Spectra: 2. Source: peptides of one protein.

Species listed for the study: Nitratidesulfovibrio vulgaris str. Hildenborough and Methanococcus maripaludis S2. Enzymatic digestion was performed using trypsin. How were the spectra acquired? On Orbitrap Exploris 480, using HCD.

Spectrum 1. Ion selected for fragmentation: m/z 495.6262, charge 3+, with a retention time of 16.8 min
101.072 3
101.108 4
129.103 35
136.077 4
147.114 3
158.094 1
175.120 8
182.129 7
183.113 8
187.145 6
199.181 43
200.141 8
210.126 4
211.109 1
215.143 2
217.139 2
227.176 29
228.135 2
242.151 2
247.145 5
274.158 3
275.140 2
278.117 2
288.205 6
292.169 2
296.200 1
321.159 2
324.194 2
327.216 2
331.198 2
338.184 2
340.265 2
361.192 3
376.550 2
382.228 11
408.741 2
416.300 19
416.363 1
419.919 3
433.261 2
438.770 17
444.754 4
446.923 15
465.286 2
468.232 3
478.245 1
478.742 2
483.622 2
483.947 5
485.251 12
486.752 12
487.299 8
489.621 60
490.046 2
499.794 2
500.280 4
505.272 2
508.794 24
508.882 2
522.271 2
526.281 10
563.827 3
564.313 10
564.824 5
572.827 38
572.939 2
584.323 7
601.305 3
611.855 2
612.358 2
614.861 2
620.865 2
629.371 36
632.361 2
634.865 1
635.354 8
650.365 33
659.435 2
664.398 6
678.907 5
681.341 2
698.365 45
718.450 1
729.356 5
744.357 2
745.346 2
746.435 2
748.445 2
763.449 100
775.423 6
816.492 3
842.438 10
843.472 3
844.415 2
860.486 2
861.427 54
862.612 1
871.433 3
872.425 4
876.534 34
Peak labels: 101.072 is a1, 101.108 is K immonium, 129.103 is y1-H2O, 147.114 is y1, 200.141 is a2, 210.126 is b2-H2O, 211.109 is b2-NH3, 228.135 is b2, 324.194 is b3-NH3, 408.741 is y6²⁺, 416.300 is y3, 419.919 is y10³⁺, 465.286 is y7²⁺, 489.621 is parent-H2O³⁺, 499.794 is y8-H2O²⁺, 500.280 is y8-NH3²⁺, 508.794 is y8²⁺, 526.281 is b9-H2O²⁺, 563.827 is y9-H2O²⁺, 564.313 is y9-NH3²⁺, 572.827 is y9²⁺, 620.865 is y10-NH3²⁺, 629.371 is y10²⁺, 678.907 is y11²⁺
Ranking:
1. QVIQSLREDIRK (99%)

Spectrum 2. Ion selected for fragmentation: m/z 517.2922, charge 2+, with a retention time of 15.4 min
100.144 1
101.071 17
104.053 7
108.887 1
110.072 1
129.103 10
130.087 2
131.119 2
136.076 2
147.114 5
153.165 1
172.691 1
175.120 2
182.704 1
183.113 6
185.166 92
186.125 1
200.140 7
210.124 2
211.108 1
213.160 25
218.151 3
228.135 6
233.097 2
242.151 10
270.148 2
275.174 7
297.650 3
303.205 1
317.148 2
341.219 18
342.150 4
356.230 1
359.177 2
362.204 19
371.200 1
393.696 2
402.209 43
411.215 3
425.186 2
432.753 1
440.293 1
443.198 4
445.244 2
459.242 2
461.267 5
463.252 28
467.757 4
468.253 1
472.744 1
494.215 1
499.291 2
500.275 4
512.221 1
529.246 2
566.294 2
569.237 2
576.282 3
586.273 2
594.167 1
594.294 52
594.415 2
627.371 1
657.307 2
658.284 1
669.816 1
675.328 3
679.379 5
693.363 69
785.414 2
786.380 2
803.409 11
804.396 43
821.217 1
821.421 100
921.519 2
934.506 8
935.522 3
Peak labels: 101.071 is Q immonium, 104.053 is M immonium, 129.103 is y1-H2O, 130.087 is y1-NH3, 147.114 is y1, 185.166 is a2, 200.140 is y2-H2O, 213.160 is b2, 218.151 is y2, 233.097 is int. MT, 242.151 is int. IQ, 275.174 is y3, 297.650 is y6²⁺, 317.148 is int. TSGA, 341.219 is b3, 359.177 is int. QVM, 362.204 is y4, 402.209 is y8-H2O²⁺, 411.215 is y8²⁺, 440.293 is b4, 445.244 is y5-H2O, 459.242 is y9-NH3²⁺, 463.252 is y5, 467.757 is y9²⁺, 576.282 is y6-H2O, 594.294 is y6, 693.363 is y7, 803.409 is y8-H2O, 804.396 is y8-NH3, 821.421 is y8, 934.506 is y9
Ranking:
1. VIQVMTSGAK (99%)
Probably co-isolated: LGGKLEVYR/2 at m/z 517.81, with 175.120 is y1, 228.135 is b3, 356.230 is b4, 566.294 is y4, 679.379 is y5, 921.519 is y8

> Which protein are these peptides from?
Uncharacterized protein (DVU_0410, Q72F08, Nitratidesulfovibrio vulgaris).

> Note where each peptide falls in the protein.
VIQVMTSGAK (87-96), QVIQSLREDIRK (186-197).

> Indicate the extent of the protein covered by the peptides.
covered=22; length=201 residues; coverage=11%